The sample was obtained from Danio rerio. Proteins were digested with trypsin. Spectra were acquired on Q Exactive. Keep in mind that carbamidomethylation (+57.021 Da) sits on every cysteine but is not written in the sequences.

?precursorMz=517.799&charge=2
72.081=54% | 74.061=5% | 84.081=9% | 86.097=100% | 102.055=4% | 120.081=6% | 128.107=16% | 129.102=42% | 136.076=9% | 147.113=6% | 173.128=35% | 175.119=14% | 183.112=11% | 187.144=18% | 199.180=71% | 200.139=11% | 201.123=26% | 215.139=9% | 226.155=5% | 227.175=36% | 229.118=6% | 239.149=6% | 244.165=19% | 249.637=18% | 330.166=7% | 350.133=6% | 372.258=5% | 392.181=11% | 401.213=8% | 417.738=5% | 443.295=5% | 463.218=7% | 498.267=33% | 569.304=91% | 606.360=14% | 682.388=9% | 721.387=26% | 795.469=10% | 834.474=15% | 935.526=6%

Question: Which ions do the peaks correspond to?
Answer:
imm. V	72.081
imm. T	74.061
imm. K-NH3	84.081
imm. L/I	86.097
y1-H2O	129.102
imm. Y	136.076
y1	147.113
a2	173.128
b2-H2O	183.112
int(TL-CO)	187.144
int(AK)	200.139
b2	201.123
int(TL)	215.139
y2-H2O	226.155
int(LD)	229.118
y2	244.165
int(TLD)	330.166
int(DYA)	350.133
y3	372.258
int(LDY)	392.181
y7²⁺	417.738
y4	443.295
int(LDYA)	463.218
y5	606.360
y6	721.387
y7	834.474
y8	935.526

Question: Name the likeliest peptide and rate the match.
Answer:
1. VTLDYAKPK, 99%

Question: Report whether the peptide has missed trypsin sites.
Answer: None.

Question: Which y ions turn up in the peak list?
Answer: y1, y2, y3, y4, y5, y6, y7 and y8.